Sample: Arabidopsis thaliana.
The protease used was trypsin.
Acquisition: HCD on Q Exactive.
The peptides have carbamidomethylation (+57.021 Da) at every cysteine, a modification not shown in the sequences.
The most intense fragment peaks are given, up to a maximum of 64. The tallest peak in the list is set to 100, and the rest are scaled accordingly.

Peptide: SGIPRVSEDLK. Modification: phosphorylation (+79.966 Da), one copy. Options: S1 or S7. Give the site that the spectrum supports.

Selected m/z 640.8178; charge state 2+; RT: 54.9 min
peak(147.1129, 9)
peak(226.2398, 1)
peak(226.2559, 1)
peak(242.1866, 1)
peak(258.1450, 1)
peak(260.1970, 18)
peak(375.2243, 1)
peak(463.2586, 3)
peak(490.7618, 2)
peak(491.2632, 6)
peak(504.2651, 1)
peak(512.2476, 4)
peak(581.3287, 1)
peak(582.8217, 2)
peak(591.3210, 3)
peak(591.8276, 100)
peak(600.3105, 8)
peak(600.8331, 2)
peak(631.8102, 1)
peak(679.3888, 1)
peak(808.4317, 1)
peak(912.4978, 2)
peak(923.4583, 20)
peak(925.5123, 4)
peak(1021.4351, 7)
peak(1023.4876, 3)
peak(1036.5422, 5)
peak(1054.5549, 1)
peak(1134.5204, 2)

Supporting ion data: b3 at 258.1450, y8^2 at 512.2476 and y8 at 1023.4876. Fit: S7, not S1. The residue carrying it is S7: SGIPRVS[Phospho]EDLK.

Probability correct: 99%
Interpreted peaks: 147.1129 is y1, 242.1866 is y2-H2O, 258.1450 is b3, 260.1970 is y2, 375.2243 is y3, 463.2586 is y8-H3PO4^2, 504.2651 is y4, 512.2476 is y8^2, 591.8276 is parent-H3PO4^2, 631.8102 is parent-H2O^2, 679.3888 is b7-H3PO4, 808.4317 is b8-H3PO4, 923.4583 is b9-H3PO4, 925.5123 is y8-H3PO4, 1021.4351 is b9, 1023.4876 is y8, 1036.5422 is b10-H3PO4, 1134.5204 is b10